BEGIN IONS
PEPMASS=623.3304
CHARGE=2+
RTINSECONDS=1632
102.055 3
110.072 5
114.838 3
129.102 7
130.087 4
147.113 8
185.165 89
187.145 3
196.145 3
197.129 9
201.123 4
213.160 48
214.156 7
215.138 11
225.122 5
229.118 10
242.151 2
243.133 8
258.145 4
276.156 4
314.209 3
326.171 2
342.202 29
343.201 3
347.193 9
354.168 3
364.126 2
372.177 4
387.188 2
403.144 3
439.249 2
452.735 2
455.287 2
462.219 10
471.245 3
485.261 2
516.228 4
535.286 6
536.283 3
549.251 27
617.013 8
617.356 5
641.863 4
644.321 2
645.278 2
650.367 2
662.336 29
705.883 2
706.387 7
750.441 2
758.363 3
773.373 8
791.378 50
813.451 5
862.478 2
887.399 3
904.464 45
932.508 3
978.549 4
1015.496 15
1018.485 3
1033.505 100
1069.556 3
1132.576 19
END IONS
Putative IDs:
1. IVEIELSDAEK | strong, 90%
Modifications: none; Calculated mass: 1244.6500 Da; Mass error: -3.0 ppm; Matched intensity: 83%; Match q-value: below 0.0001; Protein match: Malate dehydrogenase (mdh, F0RGC3); Species: Cellulophaga lytica; Residues whose order the peaks leave open: none
Ions assigned: y1 +K at 147.113; y2 +E at 276.156; y3 +A at 347.193; y4 +D at 462.219; y5 +S at 549.251; y6 +L at 662.336; y7 +E at 791.378; y8 +I at 904.464; y8²⁺ at 452.735; y9 +E at 1033.505; y10 +V at 1132.576; b2 +IV at 213.160; b3 +E at 342.202; b4 +I at 455.287; y1-H2O at 129.102; y1-NH3 at 130.087; y2-H2O at 258.145; y6-H2O at 644.321; y7-H2O at 773.373; y7-H2O²⁺ at 387.188; y9-H2O at 1015.496; a2 at 185.165; a3 at 314.209; int LS at 201.123; int EI-CO at 215.138; int EI-H2O at 225.122; int VE at 229.118; int EI at 243.133; int EIE-H2O at 354.168; int EIE at 372.177; int SDAE at 403.144; int VEIE at 471.245; int EIEL at 485.261; imm. E at 102.055

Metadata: Species in the dataset: Cellulophaga lytica and Pseudosulfitobacter pseudonitzschiae. Recorded for this sample: material: cells from agar colonies; medium: RMAR agar (1.2% agar). The proteins were cleaved with trypsin. The spectra come from Orbitrap Exploris 480, and fragmentation was by HCD.